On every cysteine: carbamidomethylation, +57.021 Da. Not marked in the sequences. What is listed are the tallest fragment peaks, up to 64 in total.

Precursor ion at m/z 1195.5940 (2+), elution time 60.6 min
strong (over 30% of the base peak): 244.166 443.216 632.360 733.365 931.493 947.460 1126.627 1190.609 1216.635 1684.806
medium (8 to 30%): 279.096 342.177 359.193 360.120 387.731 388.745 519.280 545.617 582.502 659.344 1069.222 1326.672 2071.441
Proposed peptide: NLGGIEEMNEIPDM(+15.99)IFIVDPK
Conf.: 0.60
Other candidates: other, probability 0.40
Neutral mass: 2389.173 Da
Peaks accounted for:
- y2 +PK, 244.166
- y3 +D, 359.193
- y10, 1190.609
- b4, 342.177
- PDM(+15.99) internal, 360.120

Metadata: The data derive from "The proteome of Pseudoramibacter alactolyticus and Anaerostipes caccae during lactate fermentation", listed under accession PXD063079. The study covers Anaerostipes caccae and Pseudoramibacter alactolyticus. The peptides come from proteins digested with trypsin. Note that the data were acquired on Q Exactive with HCD fragmentation.